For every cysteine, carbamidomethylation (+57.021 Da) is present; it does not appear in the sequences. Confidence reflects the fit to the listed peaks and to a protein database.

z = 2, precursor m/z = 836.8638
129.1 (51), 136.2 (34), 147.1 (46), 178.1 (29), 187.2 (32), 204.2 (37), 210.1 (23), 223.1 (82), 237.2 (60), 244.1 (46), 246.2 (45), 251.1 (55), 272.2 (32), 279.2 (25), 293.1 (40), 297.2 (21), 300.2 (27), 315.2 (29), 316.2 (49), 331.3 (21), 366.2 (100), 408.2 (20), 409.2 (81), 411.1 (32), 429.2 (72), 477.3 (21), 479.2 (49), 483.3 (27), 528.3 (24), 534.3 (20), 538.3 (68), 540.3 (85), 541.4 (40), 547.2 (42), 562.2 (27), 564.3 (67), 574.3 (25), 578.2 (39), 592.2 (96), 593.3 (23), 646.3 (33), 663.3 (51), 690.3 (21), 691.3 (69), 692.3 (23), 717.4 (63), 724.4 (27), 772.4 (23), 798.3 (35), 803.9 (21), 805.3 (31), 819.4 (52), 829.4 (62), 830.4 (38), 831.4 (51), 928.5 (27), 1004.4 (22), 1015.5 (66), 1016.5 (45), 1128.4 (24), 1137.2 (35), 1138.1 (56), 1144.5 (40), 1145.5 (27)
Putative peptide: SYDYQ(+0.98)SVCEPGAAPK (confidence 0.98)
PTMs: deamidation on Q5; Calculated mass: 1671.7087 Da; Error: +2.6 ppm; Bond coverage: 11 of 14; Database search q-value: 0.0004; Taxon: Homo sapiens; Order not shown by the fragments: S1-Y2, P10-A12
What each peak is: 136.2: imm Y, 147.1: y1, 223.1: a2, 244.1: y2, 251.1: b2, 297.2: y3-H2O, 315.2: y3, 366.2: b3, 540.3: y6, 541.4: y6 M+1, 829.4: y8, 830.4: y8 M+1, 928.5: y9, 1004.4: b8, 1015.5: y10, 1016.5: y10 M+1, 1144.5: y11, 1145.5: y11 M+1

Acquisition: This sample is of Homo sapiens origin. The sample: material: cerebrospinal fluid. Protein cleavage by trypsin. Acquired on Orbitrap Fusion Lumos with HCD. Low-resolution MS/MS; allow 0.5 m/z on fragment masses.